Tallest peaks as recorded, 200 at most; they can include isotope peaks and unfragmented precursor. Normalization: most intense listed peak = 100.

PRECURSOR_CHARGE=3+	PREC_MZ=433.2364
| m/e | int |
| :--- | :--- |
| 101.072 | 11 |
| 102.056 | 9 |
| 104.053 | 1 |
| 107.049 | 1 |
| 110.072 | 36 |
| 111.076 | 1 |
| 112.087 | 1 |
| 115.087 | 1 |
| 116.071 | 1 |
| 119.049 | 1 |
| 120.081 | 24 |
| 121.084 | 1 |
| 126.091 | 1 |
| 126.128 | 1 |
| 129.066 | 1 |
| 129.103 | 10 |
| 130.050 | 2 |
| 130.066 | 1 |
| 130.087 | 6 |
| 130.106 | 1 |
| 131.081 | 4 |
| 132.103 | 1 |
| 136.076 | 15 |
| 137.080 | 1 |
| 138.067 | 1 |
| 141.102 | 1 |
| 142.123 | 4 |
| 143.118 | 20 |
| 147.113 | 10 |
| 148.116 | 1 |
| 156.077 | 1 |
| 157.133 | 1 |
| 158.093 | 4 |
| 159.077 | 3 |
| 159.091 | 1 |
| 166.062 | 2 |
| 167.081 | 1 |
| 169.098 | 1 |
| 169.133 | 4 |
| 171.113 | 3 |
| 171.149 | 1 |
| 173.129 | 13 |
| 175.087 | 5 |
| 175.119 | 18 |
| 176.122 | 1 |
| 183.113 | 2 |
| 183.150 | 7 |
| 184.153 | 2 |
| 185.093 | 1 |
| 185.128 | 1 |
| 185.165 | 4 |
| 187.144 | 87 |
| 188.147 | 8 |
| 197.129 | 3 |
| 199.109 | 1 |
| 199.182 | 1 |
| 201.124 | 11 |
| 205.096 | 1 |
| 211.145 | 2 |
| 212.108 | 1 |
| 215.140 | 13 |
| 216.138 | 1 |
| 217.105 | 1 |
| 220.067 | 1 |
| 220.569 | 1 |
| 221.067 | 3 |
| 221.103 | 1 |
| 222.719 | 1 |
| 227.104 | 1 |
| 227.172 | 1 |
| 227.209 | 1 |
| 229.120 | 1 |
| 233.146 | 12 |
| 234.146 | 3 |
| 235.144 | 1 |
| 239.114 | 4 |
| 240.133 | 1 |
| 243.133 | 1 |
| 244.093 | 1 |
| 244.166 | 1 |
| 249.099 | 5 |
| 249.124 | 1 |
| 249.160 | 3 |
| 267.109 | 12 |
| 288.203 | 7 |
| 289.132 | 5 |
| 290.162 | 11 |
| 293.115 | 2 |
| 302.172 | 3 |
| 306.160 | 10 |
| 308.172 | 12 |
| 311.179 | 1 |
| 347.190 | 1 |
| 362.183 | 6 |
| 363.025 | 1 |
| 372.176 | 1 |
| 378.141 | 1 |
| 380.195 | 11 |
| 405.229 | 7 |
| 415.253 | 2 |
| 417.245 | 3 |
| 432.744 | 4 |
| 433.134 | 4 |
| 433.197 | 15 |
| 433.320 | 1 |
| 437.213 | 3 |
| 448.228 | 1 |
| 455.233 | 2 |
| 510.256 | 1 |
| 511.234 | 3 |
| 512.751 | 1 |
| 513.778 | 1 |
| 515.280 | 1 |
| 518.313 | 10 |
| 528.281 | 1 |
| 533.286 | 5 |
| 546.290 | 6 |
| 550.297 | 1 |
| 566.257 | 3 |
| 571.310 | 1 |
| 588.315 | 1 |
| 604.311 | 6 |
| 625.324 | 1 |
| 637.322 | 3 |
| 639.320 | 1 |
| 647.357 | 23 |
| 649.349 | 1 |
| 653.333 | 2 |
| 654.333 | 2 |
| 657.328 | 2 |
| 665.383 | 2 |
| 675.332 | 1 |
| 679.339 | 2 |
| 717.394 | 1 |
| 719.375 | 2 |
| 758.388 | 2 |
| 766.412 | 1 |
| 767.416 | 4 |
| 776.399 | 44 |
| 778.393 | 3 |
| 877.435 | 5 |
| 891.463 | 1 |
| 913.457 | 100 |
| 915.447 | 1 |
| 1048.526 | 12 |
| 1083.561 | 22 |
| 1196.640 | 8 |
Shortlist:
#1 TLGIHEELVMR | very high, 99%
Formula: C56H96N16O17S | Monoisotopic mass: 1296.6860 Da | Error: +1.0 ppm | Explained intensity: 60% | Backbone bonds with an ion: 10 of 10 | Protein match: GMP synthase [glutamine-hydrolyzing] (SMACR_09163, A0A8S8ZY63) | Location: 408-418 | Species: Sordaria macrospora | Order not fixed by the main ion series: none
Ion assignments:
175.119,y(1)
306.160,y(2)
405.229,y(3)
518.313,y(4)
647.357,y(5)
776.399,y(6)
913.457,y(7)
513.778,y(8)^2
1083.561,y(9)
1196.640,y(10)
215.140,b(2)
158.093,y(1)-NH3
289.132,y(2)-NH3
758.388,y(6)-H2O
448.228,y(7)-H2O^2
533.286,y(9)-H2O^2
197.129,b(2)-H2O
187.144,a(2)
244.166,a(3)
649.349,precursor^2
143.118,int LG-CO
171.113,int LG
239.114,int HE-CO
243.133,int EL
249.099,int HE-H2O
267.109,int HE
308.172,int GIH
362.183,int IHE-H2O
372.176,int EEL
380.195,int IHE
437.213,int GIHE
102.056,Imm-E
104.053,Imm-M
110.072,Imm-H
112.087,Imm-R-NH3
111.076,Imm-H iso1
176.122,y(1) iso1
188.147,a(2) iso1

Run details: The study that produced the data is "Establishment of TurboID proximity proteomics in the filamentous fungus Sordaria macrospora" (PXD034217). organism=Sordaria macrospora. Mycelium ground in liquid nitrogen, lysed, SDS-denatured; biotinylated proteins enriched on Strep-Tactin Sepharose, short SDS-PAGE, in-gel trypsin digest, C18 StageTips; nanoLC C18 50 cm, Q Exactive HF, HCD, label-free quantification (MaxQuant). Sample conditions: material: mycelium; medium: Sordaria Westergaard's medium with 50 nM biotin and 40 mg/L arginine; time: 4 days growth; treatment: biotin boost 10 µM, 30 min; extract: biotin affinity purification (Strep-Tactin). Peptides were generated by digestion with trypsin. The instrument was Q Exactive HF. Peaks come from MaxQuant's processed lists, in which most multiply charged fragments are given as 1+.